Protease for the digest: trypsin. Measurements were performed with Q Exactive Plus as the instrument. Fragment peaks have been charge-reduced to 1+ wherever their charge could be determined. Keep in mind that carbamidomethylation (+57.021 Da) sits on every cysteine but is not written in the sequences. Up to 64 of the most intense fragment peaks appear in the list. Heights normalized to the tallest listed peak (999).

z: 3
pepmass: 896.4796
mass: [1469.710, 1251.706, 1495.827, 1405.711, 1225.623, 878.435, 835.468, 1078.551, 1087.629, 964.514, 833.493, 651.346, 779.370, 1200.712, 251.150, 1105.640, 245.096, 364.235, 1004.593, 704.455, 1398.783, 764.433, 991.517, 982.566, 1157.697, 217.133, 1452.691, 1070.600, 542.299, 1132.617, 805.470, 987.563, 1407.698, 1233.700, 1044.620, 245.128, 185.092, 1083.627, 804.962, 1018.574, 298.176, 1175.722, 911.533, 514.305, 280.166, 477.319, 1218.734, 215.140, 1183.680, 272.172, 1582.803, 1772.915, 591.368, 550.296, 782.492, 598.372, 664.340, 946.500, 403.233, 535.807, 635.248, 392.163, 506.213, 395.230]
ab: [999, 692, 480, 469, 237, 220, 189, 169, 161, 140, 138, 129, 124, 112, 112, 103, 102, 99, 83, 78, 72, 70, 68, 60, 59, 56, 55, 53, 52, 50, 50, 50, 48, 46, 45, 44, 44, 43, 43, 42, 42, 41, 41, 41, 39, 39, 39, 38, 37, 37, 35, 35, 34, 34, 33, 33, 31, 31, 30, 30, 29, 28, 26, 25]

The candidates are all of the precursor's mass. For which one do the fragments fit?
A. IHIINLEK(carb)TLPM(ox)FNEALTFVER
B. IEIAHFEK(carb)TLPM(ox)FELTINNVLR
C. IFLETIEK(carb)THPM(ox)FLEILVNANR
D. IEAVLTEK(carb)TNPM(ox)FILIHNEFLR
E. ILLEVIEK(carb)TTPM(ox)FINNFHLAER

A, which is IHIINLEK(carb)TLPM(ox)FNEALTFVER. Matches (b and y ions) = 19 for A, 0 for B, 0 for C, 0 for D and 2 for E.

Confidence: 90%
Labelled peaks: int(TL) = 215.14, int(PM(ox)) = 245.10, b2 = 251.15, b3 = 364.24, int(PM(ox)F) = 392.16, y3 = 403.23, b4 = 477.32, y4 = 550.30, b5 = 591.37, int(PM(ox)FNE) = 635.25, y5 = 651.35, b6 = 704.46, y6 = 764.43, b7 = 833.49, y7 = 835.47, y8-H2O = 946.50, y8 = 964.51, b8-NH3 = 987.56, b8 = 1004.59, y9 = 1078.55, b9-H2O = 1087.63, b9 = 1105.64, b10-H2O = 1200.71, b10 = 1218.73, y10 = 1225.62, y12-CH4SO = 1405.71, y12-NH3 = 1452.69, y12 = 1469.71, y13 = 1582.80